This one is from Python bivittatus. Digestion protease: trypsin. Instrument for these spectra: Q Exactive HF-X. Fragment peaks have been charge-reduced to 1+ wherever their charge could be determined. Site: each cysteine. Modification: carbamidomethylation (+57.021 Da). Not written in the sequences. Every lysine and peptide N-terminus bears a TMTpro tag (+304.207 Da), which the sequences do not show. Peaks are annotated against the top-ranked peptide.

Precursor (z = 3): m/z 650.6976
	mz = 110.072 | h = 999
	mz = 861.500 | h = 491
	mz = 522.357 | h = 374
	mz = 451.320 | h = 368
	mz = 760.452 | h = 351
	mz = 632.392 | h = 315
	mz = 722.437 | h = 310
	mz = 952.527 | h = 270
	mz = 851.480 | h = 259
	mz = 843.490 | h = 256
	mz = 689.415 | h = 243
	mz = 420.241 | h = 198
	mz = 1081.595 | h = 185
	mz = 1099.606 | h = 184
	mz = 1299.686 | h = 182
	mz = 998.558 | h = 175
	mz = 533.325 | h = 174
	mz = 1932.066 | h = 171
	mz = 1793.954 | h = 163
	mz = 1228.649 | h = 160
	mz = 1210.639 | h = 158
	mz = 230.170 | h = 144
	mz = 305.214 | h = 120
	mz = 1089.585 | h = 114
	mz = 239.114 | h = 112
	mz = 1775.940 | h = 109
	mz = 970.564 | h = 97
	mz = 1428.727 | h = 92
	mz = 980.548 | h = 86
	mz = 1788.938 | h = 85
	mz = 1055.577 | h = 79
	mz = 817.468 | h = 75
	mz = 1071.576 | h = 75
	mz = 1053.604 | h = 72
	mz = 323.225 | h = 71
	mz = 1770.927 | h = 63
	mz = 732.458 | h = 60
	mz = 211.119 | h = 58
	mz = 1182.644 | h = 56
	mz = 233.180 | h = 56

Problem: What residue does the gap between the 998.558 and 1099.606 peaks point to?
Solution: A difference of 101.048 is observed; it matches threonine (T), residue mass 101.048.

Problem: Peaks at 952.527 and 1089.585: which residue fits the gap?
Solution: The two peaks differ by 137.058; this matches histidine (H), residue mass 137.059.

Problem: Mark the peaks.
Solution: 110.072 (imm H), 211.119 (TH-CO internal), 239.114 (TH internal), 305.214 (tag ion), 420.241 (b1), 451.320 (y1), 522.357 (y2), 533.325 (b2), 632.392 (b3), 689.415 (b4), 722.437 (y4), 732.458 (a5), 760.452 (b5), 843.490 (b6-H2O), 851.480 (y5), 861.500 (b6), 952.527 (y6), 970.564 (a7), 980.548 (b7-H2O), 998.558 (b7), 1071.576 (y7-H2O), 1081.595 (b8-H2O), 1089.585 (y7), 1099.606 (b8), 1210.639 (b9-H2O), 1228.649 (b9), 1299.686 (b10), 1428.727 (b11)

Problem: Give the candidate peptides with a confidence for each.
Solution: N[Deamidated]LVGATHTEAEAK
Probability correct: 0.99
Alternative assignments: none

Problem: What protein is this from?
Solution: Cytochrome c1, heme protein, mitochondrial (LOC103063702, A0A9F5JCQ7), residues 200 to 212.

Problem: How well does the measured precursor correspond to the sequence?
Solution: We calculate m/z 650.6978, so the error is -0.3 ppm.

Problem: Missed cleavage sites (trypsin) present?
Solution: None present.